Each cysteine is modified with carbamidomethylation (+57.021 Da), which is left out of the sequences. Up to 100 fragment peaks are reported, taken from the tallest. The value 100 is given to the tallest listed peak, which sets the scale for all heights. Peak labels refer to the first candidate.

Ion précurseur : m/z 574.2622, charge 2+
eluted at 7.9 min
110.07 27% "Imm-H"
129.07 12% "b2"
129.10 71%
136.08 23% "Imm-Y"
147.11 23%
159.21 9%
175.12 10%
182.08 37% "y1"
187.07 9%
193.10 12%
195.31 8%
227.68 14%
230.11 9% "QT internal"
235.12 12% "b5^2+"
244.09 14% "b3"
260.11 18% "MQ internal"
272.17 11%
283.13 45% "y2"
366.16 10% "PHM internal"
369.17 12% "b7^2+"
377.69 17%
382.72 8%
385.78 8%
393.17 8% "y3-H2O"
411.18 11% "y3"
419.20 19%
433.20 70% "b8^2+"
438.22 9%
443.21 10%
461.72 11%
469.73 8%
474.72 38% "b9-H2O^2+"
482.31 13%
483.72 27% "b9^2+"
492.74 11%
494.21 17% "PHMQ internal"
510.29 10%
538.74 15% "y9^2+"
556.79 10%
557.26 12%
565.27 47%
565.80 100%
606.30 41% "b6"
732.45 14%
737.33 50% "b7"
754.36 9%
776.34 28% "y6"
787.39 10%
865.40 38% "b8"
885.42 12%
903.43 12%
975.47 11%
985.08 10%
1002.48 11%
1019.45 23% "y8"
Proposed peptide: AGDKPHMQTY, firm, 99%
PTMs: none; Calculated monoisotopic mass: 1146.5128 Da; Precursor error: -2.6 ppm; Explained intensity: 52%; Bond coverage: 9 of 9; Measured neutral mass: 1146.510 Da

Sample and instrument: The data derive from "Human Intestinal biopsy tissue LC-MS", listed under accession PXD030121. The sample was sourced from Homo sapiens. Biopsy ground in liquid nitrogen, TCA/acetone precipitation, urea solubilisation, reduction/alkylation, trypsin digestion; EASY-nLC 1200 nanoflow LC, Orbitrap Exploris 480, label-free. Recorded for this sample: material: colon biopsy tissue; clinical group: severe ulcerative colitis; treatment: none (no infliximab history). Digest: trypsin. Spectra were acquired by HCD fragmentation; the instrument was Orbitrap Exploris 480.